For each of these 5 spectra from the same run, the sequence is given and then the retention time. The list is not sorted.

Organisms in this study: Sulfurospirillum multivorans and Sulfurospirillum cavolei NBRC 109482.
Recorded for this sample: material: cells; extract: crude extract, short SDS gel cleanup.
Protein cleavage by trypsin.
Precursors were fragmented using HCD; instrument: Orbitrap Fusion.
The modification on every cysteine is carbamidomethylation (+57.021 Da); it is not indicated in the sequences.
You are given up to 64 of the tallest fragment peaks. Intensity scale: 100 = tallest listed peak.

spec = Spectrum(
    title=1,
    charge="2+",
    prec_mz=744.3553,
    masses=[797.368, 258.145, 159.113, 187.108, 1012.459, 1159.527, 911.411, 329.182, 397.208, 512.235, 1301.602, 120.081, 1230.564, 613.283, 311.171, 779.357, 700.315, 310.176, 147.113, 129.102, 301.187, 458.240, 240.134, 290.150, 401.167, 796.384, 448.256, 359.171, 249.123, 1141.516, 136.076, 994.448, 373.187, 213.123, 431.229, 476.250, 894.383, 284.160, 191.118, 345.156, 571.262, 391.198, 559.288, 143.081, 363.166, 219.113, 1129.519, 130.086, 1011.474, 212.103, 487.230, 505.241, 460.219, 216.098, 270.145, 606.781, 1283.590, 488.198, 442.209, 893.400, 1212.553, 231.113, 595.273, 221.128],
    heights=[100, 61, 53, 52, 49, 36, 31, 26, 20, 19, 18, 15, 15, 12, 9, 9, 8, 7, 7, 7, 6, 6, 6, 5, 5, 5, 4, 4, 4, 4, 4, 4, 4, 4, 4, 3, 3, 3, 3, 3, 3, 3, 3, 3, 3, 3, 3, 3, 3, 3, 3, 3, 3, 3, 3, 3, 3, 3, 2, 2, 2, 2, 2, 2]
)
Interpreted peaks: 147.113 -> y1 +K | 310.176 -> y2 +Y | 397.208 -> y3 +S | 512.235 -> y4 +N(deam) | 613.283 -> y5 +T | 700.315 -> y6 +S | 797.368 -> y7 +P | 911.411 -> y8 +N | 1012.459 -> y9 +T | 1159.527 -> y10 +F | 1230.564 -> y11 +A | 1301.602 -> y12 +A | 187.108 -> b2 +SV | 258.145 -> b3 +A | 329.182 -> b4 +A | 476.250 -> b5 +F | 129.102 -> y1-H2O | 130.086 -> y1-NH3 | 595.273 -> y5-H2O | 779.357 -> y7-H2O | 893.400 -> y8-H2O | 894.383 -> y8-NH3 | 994.448 -> y9-H2O | 1141.516 -> y10-H2O | 571.262 -> y10-H2O++ | 1212.553 -> y11-H2O | 606.781 -> y11-H2O++ | 1283.590 -> y12-H2O | 240.134 -> b3-H2O | 311.171 -> b4-H2O | 458.240 -> b5-H2O | 559.288 -> b6-H2O | 159.113 -> a2 | 301.187 -> a4 | 448.256 -> a5 | 143.081 -> AA internal | 191.118 -> AF-CO internal | 212.103 -> NP internal | 216.098 -> TN internal | 219.113 -> AF internal | 221.128 -> FT-CO internal | 231.113 -> FT-H2O internal | 249.123 -> FT internal | 290.150 -> AAF internal | 345.156 -> FTN-H2O internal | 363.166 -> FTN internal | 391.198 -> AAFT internal | 401.167 -> PSTN(deam) internal | 460.219 -> FTNP internal | 488.198 -> PSTN(deam)S internal | 120.081 -> Imm-F | 136.076 -> Imm-Y
Call: SVAAFTNPSTN(deam)SYK (0.99)
Recorded at 38.2 min

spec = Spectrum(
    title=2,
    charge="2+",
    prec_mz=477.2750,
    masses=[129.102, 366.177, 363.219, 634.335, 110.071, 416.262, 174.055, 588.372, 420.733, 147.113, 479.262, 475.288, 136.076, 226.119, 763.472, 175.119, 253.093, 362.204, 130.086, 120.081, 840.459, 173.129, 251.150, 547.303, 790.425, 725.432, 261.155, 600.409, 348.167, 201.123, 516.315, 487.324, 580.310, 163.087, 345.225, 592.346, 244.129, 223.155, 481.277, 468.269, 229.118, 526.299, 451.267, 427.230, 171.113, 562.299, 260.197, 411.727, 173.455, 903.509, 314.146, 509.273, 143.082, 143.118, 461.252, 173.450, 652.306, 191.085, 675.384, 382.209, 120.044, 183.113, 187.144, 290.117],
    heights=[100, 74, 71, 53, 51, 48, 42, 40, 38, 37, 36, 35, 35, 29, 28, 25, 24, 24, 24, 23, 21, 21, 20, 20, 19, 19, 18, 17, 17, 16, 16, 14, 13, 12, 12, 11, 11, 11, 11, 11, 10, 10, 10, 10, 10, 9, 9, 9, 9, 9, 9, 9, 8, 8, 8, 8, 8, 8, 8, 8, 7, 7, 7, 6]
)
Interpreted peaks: 147.113 -> y1 +K | 261.155 -> y2 +N | 362.204 -> y3 +T | 475.288 -> y4 +L | 588.372 -> y5 +L | 725.432 -> y6 +H | 363.219 -> y6++ | 840.459 -> y7 +D | 420.733 -> y7++ | 229.118 -> b2 +ID | 366.177 -> b3 +H | 479.262 -> b4 +L | 592.346 -> b5 +L | 129.102 -> y1-H2O | 130.086 -> y1-NH3 | 244.129 -> y2-NH3 | 411.727 -> y7-H2O++ | 348.167 -> b3-H2O | 461.252 -> b4-H2O | 675.384 -> b6-H2O | 201.123 -> a2 | 451.267 -> a4 | 468.269 -> parent-H2O++ | 223.155 -> HL-CO internal | 251.150 -> HL internal | 253.093 -> DH internal | 110.071 -> Imm-H
Call: IDHLLTNK (0.99)
Recorded at 59.9 min

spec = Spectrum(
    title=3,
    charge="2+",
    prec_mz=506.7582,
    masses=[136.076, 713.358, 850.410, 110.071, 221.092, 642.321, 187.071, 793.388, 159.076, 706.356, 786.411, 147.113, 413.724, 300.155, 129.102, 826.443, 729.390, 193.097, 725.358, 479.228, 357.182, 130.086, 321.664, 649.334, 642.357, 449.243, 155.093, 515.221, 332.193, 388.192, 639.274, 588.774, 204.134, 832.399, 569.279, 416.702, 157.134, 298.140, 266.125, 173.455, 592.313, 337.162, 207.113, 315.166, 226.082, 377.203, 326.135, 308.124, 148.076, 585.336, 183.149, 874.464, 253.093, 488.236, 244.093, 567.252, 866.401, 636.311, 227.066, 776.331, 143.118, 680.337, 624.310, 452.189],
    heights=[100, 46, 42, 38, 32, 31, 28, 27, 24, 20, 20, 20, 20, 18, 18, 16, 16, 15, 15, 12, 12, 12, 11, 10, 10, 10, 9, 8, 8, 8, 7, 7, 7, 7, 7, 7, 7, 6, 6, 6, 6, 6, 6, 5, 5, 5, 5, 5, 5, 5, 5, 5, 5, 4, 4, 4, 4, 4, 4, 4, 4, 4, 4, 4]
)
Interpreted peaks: 147.113 -> y1 +K | 377.203 -> y3 +TE | 642.321 -> y5 +HQ | 321.664 -> y5++ | 713.358 -> y6 +A | 357.182 -> y6++ | 826.443 -> y7 +L | 413.724 -> y7++ | 449.243 -> y8++ +A | 187.071 -> b2 +DA | 300.155 -> b3 +L | 636.311 -> b6 +AHQ | 866.401 -> b8 +TE | 129.102 -> y1-H2O | 130.086 -> y1-NH3 | 488.236 -> y4-NH3 | 624.310 -> y5-H2O | 159.076 -> a2 | 337.162 -> AHQ internal | 110.071 -> Imm-H
Call: DALAHQTEK (0.99)
Recorded at 20.7 min

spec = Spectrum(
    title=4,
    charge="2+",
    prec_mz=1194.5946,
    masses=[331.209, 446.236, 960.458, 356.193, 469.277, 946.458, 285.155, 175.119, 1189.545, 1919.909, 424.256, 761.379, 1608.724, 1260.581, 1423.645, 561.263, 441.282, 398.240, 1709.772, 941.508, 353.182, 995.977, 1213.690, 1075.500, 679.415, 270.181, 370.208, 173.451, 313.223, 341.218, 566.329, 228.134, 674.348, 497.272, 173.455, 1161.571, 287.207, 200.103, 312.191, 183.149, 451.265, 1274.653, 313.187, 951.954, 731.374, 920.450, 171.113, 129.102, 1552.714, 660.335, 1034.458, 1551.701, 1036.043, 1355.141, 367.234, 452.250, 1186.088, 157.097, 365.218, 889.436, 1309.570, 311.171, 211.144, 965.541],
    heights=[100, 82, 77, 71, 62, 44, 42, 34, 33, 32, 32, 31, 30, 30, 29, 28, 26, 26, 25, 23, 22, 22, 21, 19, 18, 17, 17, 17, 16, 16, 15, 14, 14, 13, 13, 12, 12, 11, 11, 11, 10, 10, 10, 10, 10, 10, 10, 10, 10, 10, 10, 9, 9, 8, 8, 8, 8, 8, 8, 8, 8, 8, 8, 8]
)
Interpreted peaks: 175.119 -> y1 +R | 331.209 -> y3 +GV | 446.236 -> y4 +N(deam) | 561.263 -> y5 +D | 674.348 -> y6 +I | 761.379 -> y7 +S | 889.436 -> y8 +Q | 946.458 -> y9 +G | 1075.500 -> y10 +E | 1189.545 -> y11 +N | 1260.581 -> y12 +A | 1423.645 -> y13 +Y | 1551.701 -> y14 +Q | 1608.724 -> y15 +G | 1709.772 -> y16 +T | 1919.909 -> y18 +PI | 960.458 -> y18++ | 995.977 -> y19++ +A | 171.113 -> b2 +IG | 270.181 -> b3 +V | 398.240 -> b4 +Q | 469.277 -> b5 +A | 566.329 -> b6 +P | 679.415 -> b7 +I | 965.541 -> b10 +TGQ | 451.265 -> b5-H2O | 452.250 -> b5-NH3 | 441.282 -> a5 | 1186.088 -> parent-NH3++ | 129.102 -> GV-CO internal | 157.097 -> GV internal | 183.149 -> PI-CO internal | 200.103 -> QA internal | 211.144 -> PI internal | 228.134 -> VQ internal | 285.155 -> GVQ internal | 312.191 -> PIT internal | 356.193 -> GVQA internal | 497.272 -> PITGQ internal | 660.335 -> PITGQY internal | 1552.714 -> y14 M+1
Call: IGVQAPITGQYANEGQSIDN(deam)GVR (0.99)
Recorded at 53.0 min

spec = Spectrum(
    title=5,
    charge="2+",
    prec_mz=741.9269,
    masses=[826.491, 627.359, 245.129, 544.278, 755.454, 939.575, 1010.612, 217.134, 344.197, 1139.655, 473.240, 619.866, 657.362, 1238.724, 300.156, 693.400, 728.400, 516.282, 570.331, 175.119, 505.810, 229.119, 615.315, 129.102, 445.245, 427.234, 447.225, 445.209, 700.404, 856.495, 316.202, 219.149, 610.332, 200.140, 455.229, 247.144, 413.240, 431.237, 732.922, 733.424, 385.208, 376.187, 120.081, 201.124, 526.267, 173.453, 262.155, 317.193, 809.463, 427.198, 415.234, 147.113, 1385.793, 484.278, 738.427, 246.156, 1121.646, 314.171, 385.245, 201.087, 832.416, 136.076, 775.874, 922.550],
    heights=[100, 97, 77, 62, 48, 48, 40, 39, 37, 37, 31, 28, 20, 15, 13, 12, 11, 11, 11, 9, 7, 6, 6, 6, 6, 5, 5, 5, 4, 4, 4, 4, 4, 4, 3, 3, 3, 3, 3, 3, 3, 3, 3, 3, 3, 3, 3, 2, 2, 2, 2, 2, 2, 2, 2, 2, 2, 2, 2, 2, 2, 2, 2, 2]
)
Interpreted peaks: 175.119 -> y1 +R | 246.156 -> y2 +A | 317.193 -> y3 +A | 431.237 -> y4 +N | 627.359 -> y6 +PV | 755.454 -> y7 +K | 826.491 -> y8 +A | 939.575 -> y9 +I | 1010.612 -> y10 +A | 505.810 -> y10++ | 1139.655 -> y11 +E | 570.331 -> y11++ | 1238.724 -> y12 +V | 619.866 -> y12++ | 1385.793 -> y13 +F | 693.400 -> y13++ | 245.129 -> b2 +PF | 344.197 -> b3 +V | 473.240 -> b4 +E | 544.278 -> b5 +A | 657.362 -> b6 +I | 728.400 -> b7 +A | 856.495 -> b8 +K | 610.332 -> y6-NH3 | 738.427 -> y7-NH3 | 809.463 -> y8-NH3 | 922.550 -> y9-NH3 | 1121.646 -> y11-H2O | 455.229 -> b4-H2O | 526.267 -> b5-H2O | 217.134 -> a2 | 316.202 -> a3 | 445.245 -> a4 | 516.282 -> a5 | 700.404 -> a7 | 732.922 -> parent-H2O++ | 200.140 -> AK internal | 201.087 -> EA internal | 201.124 -> VE-CO internal | 219.149 -> FV-CO internal | 229.119 -> VE internal | 247.144 -> FV internal | 300.156 -> VEA internal | 314.171 -> EAI internal | 376.187 -> FVE internal | 385.208 -> EAIA internal | 413.240 -> VEAI internal | 447.225 -> FVEA internal | 120.081 -> Imm-F | 733.424 -> parent-H2O++ M+1
Call: PFVEAIAKPVNAAR (0.99)
Recorded at 47.2 min